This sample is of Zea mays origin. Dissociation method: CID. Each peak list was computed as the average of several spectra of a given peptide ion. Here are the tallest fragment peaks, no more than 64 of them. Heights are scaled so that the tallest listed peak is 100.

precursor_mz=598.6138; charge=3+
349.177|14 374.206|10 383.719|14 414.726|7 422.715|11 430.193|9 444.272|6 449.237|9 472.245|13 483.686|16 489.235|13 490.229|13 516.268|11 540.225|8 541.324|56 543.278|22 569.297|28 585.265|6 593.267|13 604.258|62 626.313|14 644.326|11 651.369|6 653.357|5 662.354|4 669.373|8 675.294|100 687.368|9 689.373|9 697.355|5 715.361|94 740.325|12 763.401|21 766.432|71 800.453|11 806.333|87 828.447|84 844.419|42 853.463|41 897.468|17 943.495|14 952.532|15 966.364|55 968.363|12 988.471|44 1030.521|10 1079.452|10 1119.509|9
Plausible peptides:
1. RTDGITALC(+57.02)MADDAAGR 99%
PTMs: carbamidomethylation on C9 | Matched intensity: 60% | Bond coverage: 10 of 16 | Order not shown by the fragments: R1-G4, A14-R17
Peak annotations: 374.206: y4; 489.235: y5; 604.258: y6; 675.294: y7; 806.333: y8; 966.364: y9; 483.686: y9²⁺; 1079.452: y10; 540.225: y10²⁺; 430.193: b4; 543.278: b5; 644.326: b6; 715.361: b7; 828.447: b8; 414.726: b8²⁺; 988.471: b9; 1119.509: b10; 626.313: b6-H2O; 697.355: b7-H2O; 349.177: b7-H2O²⁺; 687.368: a7; 800.453: a8